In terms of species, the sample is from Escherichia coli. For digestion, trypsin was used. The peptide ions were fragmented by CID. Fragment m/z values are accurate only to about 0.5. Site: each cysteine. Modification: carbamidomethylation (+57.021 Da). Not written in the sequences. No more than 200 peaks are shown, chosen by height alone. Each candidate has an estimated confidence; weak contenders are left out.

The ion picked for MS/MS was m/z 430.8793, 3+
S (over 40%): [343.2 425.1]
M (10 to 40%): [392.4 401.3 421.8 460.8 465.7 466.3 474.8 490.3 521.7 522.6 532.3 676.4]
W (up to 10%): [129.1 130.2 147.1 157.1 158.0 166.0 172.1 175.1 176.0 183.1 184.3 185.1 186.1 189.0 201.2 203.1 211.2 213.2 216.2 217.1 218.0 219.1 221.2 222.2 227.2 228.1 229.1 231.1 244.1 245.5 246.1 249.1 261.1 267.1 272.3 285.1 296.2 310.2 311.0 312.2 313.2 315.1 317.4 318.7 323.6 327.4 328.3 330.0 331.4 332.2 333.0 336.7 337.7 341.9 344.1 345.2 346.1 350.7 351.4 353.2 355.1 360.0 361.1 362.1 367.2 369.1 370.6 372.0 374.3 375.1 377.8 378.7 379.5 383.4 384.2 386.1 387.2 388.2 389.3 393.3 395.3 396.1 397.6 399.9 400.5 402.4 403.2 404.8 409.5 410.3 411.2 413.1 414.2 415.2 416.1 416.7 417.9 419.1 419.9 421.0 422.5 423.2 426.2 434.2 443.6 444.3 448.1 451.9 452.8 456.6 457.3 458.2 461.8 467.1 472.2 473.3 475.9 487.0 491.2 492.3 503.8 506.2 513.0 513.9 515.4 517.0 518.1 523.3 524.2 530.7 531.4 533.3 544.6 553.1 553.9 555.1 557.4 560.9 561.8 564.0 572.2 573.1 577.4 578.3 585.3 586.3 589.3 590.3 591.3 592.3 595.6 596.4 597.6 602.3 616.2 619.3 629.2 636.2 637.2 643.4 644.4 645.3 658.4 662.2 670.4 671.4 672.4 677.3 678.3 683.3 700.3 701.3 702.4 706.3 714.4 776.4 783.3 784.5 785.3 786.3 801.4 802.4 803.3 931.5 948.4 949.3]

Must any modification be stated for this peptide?
The answer is no.

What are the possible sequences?
FTEHNATFPAR (99%)

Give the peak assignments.
157.1 is y1-18, 221.2 is a2, 246.1 is y2, 249.1 is b2, 343.2 is y3, 350.7 is b6^2+, 392.4 is b7-18^2+, 401.3 is b7^2+, 425.1 is parent-18^3+, 457.3 is y8^2+, 465.7 is b8-18^2+, 474.8 is b8^2+, 490.3 is y4, 491.2 is y4 isotope, 521.7 is y9^2+, 523.3 is b9^2+, 572.2 is y10^2+, 591.3 is y5, 592.3 is y5 isotope, 700.3 is b6, 701.3 is b6 isotope, 801.4 is b7, 802.4 is b7 isotope, 948.4 is b8, 949.3 is b8 isotope

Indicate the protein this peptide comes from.
2-iminobutanoate/2-iminopropanoate deaminase (ridA, P0AF93), residues 95 to 105.

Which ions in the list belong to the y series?
y2, y3, y4, y5, y8, y9 and y10.

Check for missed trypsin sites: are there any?
None.

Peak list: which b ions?
b2, b6, b7, b8 and b9.